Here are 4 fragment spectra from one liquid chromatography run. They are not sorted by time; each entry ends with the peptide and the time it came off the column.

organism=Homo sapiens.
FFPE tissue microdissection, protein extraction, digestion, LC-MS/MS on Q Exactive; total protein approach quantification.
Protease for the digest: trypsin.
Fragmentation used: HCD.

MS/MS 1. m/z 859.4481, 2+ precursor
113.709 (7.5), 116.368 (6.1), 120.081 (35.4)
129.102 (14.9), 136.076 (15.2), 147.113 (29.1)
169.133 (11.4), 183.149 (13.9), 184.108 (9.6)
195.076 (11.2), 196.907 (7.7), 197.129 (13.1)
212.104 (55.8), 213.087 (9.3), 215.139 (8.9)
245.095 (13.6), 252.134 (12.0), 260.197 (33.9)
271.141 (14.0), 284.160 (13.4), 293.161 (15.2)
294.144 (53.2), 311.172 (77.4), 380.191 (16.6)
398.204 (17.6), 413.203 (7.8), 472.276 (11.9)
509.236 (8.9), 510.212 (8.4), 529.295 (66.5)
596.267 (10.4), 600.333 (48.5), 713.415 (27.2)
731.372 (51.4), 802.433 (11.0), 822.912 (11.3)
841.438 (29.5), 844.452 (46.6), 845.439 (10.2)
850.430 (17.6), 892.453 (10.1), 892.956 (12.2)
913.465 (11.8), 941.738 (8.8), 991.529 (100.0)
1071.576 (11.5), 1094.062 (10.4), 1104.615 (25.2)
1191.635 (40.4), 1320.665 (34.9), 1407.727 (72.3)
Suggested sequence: NPVSESIFMLAGPDLK
Conf.: almost certain, 99%
Peak identities:
113.709 (7.5) "unassigned", 116.368 (6.1) "unassigned", 120.081 (35.4) "immonium F"
129.102 (14.9) "y_1-H2O", 136.076 (15.2) "unassigned", 147.113 (29.1) "y_1"
169.133 (11.4) "internal-PV-CO", 183.149 (13.9) "unassigned", 184.108 (9.6) "a_2"
195.076 (11.2) "b_2-NH3", 196.907 (7.7) "unassigned", 197.129 (13.1) "internal-PV"
212.104 (55.8) "b_2", 213.087 (9.3) "internal-PD", 215.139 (8.9) "unassigned"
245.095 (13.6) "unassigned", 252.134 (12.0) "unassigned", 260.197 (33.9) "y_2"
271.141 (14.0) "unassigned", 284.160 (13.4) "internal-PVS", 293.161 (15.2) "b_3-H2O"
294.144 (53.2) "b_3-NH3", 311.172 (77.4) "b_3", 380.191 (16.6) "b_4-H2O"
398.204 (17.6) "b_4", 413.203 (7.8) "internal-PVSE", 472.276 (11.9) "y_4"
509.236 (8.9) "b_5-H2O", 510.212 (8.4) "b_5-NH3", 529.295 (66.5) "y_5"
596.267 (10.4) "b_6-H2O", 600.333 (48.5) "y_6", 713.415 (27.2) "y_7"
731.372 (51.4) "unassigned", 802.433 (11.0) "y_15++", 822.912 (11.3) "unassigned"
841.438 (29.5) "unassigned", 844.452 (46.6) "y_8", 845.439 (10.2) "unassigned"
850.430 (17.6) "parent-H2O++", 892.453 (10.1) "unassigned", 892.956 (12.2) "unassigned"
913.465 (11.8) "unassigned", 941.738 (8.8) "unassigned", 991.529 (100.0) "y_9"
1071.576 (11.5) "unassigned", 1094.062 (10.4) "unassigned", 1104.615 (25.2) "y_10"
1191.635 (40.4) "y_11", 1320.665 (34.9) "y_12", 1407.727 (72.3) "y_13"
tR = 197.8 min

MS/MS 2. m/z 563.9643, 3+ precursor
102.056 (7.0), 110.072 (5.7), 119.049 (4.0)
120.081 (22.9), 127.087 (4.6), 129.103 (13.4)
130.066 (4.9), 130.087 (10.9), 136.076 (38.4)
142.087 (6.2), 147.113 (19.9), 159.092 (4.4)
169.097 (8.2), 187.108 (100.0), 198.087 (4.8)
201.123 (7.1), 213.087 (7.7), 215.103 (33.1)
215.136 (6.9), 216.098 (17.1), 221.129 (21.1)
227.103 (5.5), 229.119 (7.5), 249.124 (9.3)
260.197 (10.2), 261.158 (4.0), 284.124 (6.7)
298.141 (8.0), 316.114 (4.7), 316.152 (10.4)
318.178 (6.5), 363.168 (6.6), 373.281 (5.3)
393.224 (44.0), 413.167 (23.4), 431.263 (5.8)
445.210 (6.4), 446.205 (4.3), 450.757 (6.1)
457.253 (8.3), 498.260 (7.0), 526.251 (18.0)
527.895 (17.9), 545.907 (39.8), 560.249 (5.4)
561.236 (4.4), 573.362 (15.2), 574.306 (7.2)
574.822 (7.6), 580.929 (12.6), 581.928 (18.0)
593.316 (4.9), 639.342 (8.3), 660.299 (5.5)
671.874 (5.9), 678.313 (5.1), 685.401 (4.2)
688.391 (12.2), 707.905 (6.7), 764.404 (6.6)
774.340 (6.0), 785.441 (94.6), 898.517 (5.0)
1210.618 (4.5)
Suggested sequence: DVTFNTNLPDAEILK
Conf.: almost certain, 99%
Peak identities:
102.056 (7.0) "immonium E", 110.072 (5.7) "unassigned", 119.049 (4.0) "unassigned"
120.081 (22.9) "immonium F", 127.087 (4.6) "unassigned", 129.103 (13.4) "y_1-H2O"
130.066 (4.9) "unassigned", 130.087 (10.9) "y_1-NH3", 136.076 (38.4) "unassigned"
142.087 (6.2) "unassigned", 147.113 (19.9) "y_1", 159.092 (4.4) "unassigned"
169.097 (8.2) "unassigned", 187.108 (100.0) "a_2", 198.087 (4.8) "internal-NT-H2O"
201.123 (7.1) "internal-VT", 213.087 (7.7) "internal-PD", 215.103 (33.1) "b_2"
215.136 (6.9) "unassigned", 216.098 (17.1) "internal-NT", 221.129 (21.1) "internal-TF-CO"
227.103 (5.5) "unassigned", 229.119 (7.5) "unassigned", 249.124 (9.3) "internal-TF"
260.197 (10.2) "y_2", 261.158 (4.0) "unassigned", 284.124 (6.7) "internal-PDA"
298.141 (8.0) "b_3-H2O", 316.114 (4.7) "internal-DAE", 316.152 (10.4) "b_3"
318.178 (6.5) "unassigned", 363.168 (6.6) "internal-TFN", 373.281 (5.3) "y_3"
393.224 (44.0) "y_7++", 413.167 (23.4) "internal-PDAE", 431.263 (5.8) "unassigned"
445.210 (6.4) "b_4-H2O", 446.205 (4.3) "unassigned", 450.757 (6.1) "unassigned"
457.253 (8.3) "unassigned", 498.260 (7.0) "unassigned", 526.251 (18.0) "internal-PDAEI"
527.895 (17.9) "unassigned", 545.907 (39.8) "unassigned", 560.249 (5.4) "unassigned"
561.236 (4.4) "unassigned", 573.362 (15.2) "y_5", 574.306 (7.2) "unassigned"
574.822 (7.6) "unassigned", 580.929 (12.6) "unassigned", 581.928 (18.0) "unassigned"
593.316 (4.9) "unassigned", 639.342 (8.3) "unassigned", 660.299 (5.5) "b_6-H2O"
671.874 (5.9) "unassigned", 678.313 (5.1) "b_6", 685.401 (4.2) "unassigned"
688.391 (12.2) "y_6", 707.905 (6.7) "unassigned", 764.404 (6.6) "unassigned"
774.340 (6.0) "b_7-H2O", 785.441 (94.6) "y_7", 898.517 (5.0) "unassigned"
1210.618 (4.5) "unassigned"
tR = 173.6 min

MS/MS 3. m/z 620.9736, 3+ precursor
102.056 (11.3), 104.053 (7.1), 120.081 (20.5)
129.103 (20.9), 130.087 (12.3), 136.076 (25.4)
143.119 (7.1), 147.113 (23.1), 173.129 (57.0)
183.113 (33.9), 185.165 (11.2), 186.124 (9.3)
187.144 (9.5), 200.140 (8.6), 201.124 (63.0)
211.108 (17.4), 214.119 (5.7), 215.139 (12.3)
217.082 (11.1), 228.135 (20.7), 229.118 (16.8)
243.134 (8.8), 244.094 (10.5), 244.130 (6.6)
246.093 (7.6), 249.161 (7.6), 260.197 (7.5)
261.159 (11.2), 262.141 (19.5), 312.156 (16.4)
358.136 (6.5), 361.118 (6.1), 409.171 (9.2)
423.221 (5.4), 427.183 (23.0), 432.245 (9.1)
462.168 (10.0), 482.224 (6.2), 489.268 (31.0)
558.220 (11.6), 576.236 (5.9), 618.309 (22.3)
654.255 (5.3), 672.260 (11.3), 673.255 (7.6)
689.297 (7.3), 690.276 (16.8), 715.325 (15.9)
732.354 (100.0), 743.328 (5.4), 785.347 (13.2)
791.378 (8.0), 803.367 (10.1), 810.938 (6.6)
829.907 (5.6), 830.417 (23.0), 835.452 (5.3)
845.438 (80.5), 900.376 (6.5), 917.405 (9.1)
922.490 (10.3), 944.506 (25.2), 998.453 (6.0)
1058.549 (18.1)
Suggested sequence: EVTDMNLNVINEGGIDK
Conf.: almost certain, 99%
Peak identities:
102.056 (11.3) "a_1", 104.053 (7.1) "immonium M", 120.081 (20.5) "unassigned"
129.103 (20.9) "y_1-H2O", 130.087 (12.3) "y_1-NH3", 136.076 (25.4) "unassigned"
143.119 (7.1) "unassigned", 147.113 (23.1) "y_1", 173.129 (57.0) "unassigned"
183.113 (33.9) "unassigned", 185.165 (11.2) "unassigned", 186.124 (9.3) "internal-NV-CO"
187.144 (9.5) "unassigned", 200.140 (8.6) "internal-NL-CO", 201.124 (63.0) "a_2"
211.108 (17.4) "b_2-H2O", 214.119 (5.7) "internal-NV", 215.139 (12.3) "unassigned"
217.082 (11.1) "internal-TD", 228.135 (20.7) "internal-NL", 229.118 (16.8) "b_2"
243.134 (8.8) "unassigned", 244.094 (10.5) "internal-NE", 244.130 (6.6) "y_2-H2O"
246.093 (7.6) "internal-MN", 249.161 (7.6) "unassigned", 260.197 (7.5) "unassigned"
261.159 (11.2) "unassigned", 262.141 (19.5) "y_2", 312.156 (16.4) "b_3-H2O"
358.136 (6.5) "internal-NEGG", 361.118 (6.1) "internal-DMN", 409.171 (9.2) "unassigned"
423.221 (5.4) "y_8++", 427.183 (23.0) "b_4-H2O", 432.245 (9.1) "y_4"
462.168 (10.0) "internal-TDMN", 482.224 (6.2) "unassigned", 489.268 (31.0) "y_5"
558.220 (11.6) "b_5-H2O", 576.236 (5.9) "b_5", 618.309 (22.3) "y_6"
654.255 (5.3) "unassigned", 672.260 (11.3) "unassigned", 673.255 (7.6) "b_6-NH3"
689.297 (7.3) "unassigned", 690.276 (16.8) "b_6", 715.325 (15.9) "y_7-NH3"
732.354 (100.0) "y_7", 743.328 (5.4) "unassigned", 785.347 (13.2) "b_7-H2O"
791.378 (8.0) "unassigned", 803.367 (10.1) "b_7", 810.938 (6.6) "unassigned"
829.907 (5.6) "unassigned", 830.417 (23.0) "unassigned", 835.452 (5.3) "unassigned"
845.438 (80.5) "y_8", 900.376 (6.5) "b_8-NH3", 917.405 (9.1) "b_8"
922.490 (10.3) "unassigned", 944.506 (25.2) "y_9", 998.453 (6.0) "unassigned"
1058.549 (18.1) "y_10"
tR = 144.8 min

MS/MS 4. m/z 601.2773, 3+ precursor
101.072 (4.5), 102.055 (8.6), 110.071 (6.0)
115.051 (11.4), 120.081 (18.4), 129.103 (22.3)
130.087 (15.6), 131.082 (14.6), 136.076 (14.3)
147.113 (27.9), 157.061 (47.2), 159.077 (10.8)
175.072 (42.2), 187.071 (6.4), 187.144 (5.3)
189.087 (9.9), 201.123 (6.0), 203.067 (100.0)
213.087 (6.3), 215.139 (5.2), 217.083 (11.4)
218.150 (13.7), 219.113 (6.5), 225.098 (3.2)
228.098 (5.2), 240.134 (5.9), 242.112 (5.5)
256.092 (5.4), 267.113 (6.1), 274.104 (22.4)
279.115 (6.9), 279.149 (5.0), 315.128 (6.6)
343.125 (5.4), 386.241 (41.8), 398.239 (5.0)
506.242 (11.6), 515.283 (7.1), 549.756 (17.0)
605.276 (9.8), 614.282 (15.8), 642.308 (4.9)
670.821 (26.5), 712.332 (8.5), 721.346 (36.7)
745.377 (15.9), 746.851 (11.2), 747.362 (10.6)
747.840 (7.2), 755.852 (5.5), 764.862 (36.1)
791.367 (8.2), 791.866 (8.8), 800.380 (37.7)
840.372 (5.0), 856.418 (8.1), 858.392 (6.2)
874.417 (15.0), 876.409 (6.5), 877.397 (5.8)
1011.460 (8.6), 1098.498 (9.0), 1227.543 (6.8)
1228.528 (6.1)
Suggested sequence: SN[Deamidated]ASTLESHETEEPAAK
Conf.: almost certain, 99%
Peak identities:
101.072 (4.5) "unassigned", 102.055 (8.6) "immonium E", 110.071 (6.0) "immonium H"
115.051 (11.4) "unassigned", 120.081 (18.4) "unassigned", 129.103 (22.3) "y_1-H2O"
130.087 (15.6) "y_1-NH3", 131.082 (14.6) "internal-AS-CO", 136.076 (14.3) "unassigned"
147.113 (27.9) "y_1", 157.061 (47.2) "unassigned", 159.077 (10.8) "internal-AS"
175.072 (42.2) "a_2", 187.071 (6.4) "internal-N[Deamidated]A", 187.144 (5.3) "internal-TL-CO"
189.087 (9.9) "internal-ST", 201.123 (6.0) "y_2-NH3", 203.067 (100.0) "b_2"
213.087 (6.3) "unassigned", 215.139 (5.2) "internal-TL", 217.083 (11.4) "internal-ES"
218.150 (13.7) "y_2", 219.113 (6.5) "unassigned", 225.098 (3.2) "internal-SH"
228.098 (5.2) "unassigned", 240.134 (5.9) "internal-PAA", 242.112 (5.5) "unassigned"
256.092 (5.4) "b_3-H2O", 267.113 (6.1) "unassigned", 274.104 (22.4) "b_3"
279.115 (6.9) "unassigned", 279.149 (5.0) "unassigned", 315.128 (6.6) "unassigned"
343.125 (5.4) "b_4-H2O", 386.241 (41.8) "y_4", 398.239 (5.0) "unassigned"
506.242 (11.6) "y_9++", 515.283 (7.1) "y_5", 549.756 (17.0) "y_10++"
605.276 (9.8) "y_11-H2O++", 614.282 (15.8) "y_11++", 642.308 (4.9) "unassigned"
670.821 (26.5) "y_12++", 712.332 (8.5) "unassigned", 721.346 (36.7) "y_13++"
745.377 (15.9) "y_7", 746.851 (11.2) "unassigned", 747.362 (10.6) "unassigned"
747.840 (7.2) "unassigned", 755.852 (5.5) "y_14-H2O++", 764.862 (36.1) "y_14++"
791.367 (8.2) "y_15-H2O++", 791.866 (8.8) "y_15-NH3++", 800.380 (37.7) "y_15++"
840.372 (5.0) "unassigned", 856.418 (8.1) "unassigned", 858.392 (6.2) "unassigned"
874.417 (15.0) "y_8", 876.409 (6.5) "unassigned", 877.397 (5.8) "unassigned"
1011.460 (8.6) "unassigned", 1098.498 (9.0) "y_10", 1227.543 (6.8) "y_11"
1228.528 (6.1) "unassigned"
tR = 53.1 min